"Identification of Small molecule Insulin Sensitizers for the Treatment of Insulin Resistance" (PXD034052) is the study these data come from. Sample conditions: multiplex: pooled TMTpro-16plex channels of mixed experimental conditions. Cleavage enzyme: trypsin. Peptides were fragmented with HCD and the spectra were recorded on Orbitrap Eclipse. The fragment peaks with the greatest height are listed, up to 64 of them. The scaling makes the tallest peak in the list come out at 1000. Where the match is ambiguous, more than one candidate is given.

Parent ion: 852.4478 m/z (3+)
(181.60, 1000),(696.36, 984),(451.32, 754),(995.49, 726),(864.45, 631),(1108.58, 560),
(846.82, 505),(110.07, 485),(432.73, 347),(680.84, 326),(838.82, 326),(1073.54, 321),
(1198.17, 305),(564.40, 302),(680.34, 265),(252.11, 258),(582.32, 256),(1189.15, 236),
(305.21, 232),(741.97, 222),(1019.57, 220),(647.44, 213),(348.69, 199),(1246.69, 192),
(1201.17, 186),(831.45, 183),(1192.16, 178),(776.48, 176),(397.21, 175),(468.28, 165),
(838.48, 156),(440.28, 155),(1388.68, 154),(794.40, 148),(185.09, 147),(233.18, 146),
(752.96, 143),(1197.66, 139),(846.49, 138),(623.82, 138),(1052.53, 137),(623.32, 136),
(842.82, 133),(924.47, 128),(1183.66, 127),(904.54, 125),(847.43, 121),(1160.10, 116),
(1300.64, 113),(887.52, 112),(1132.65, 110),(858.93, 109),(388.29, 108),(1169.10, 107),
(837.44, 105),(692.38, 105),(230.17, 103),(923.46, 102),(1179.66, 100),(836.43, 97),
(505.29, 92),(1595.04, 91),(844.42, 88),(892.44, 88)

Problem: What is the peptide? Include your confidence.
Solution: [TMTpro]-YNNPAMLHNIDQEM[Oxidation]LK[TMTpro], probability 99%

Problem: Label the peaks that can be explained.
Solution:
696.36 b3
451.32 y1
995.49 b6
864.45 b5
1108.58 b7
110.07 imm(H)
680.84 b9(2+) isotope
564.40 y2
680.34 b9(2+)
582.32 b2
305.21 intact tag
1019.57 y6-CH4SO
647.44 y3-CH4SO
1246.69 y8-CH4SO
776.48 y4-CH4SO
468.28 b1
440.28 a1
794.40 b11(2+)
623.82 b8(2+) isotope
623.32 b8(2+)
904.54 y5-CH4SO
847.43 b5-NH3
1132.65 y7-CH4SO
837.44 y11-H2O(2+)

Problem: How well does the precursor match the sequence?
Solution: The calculated m/z is 852.4462, so the error is +1.8 ppm.

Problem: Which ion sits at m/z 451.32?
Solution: m/z 451.32 corresponds to y1, i.e. the last residue (K), charge 1+.

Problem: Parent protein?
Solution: COP9 signalosome complex subunit 3 (Cops3, O88543), residues 367 to 382.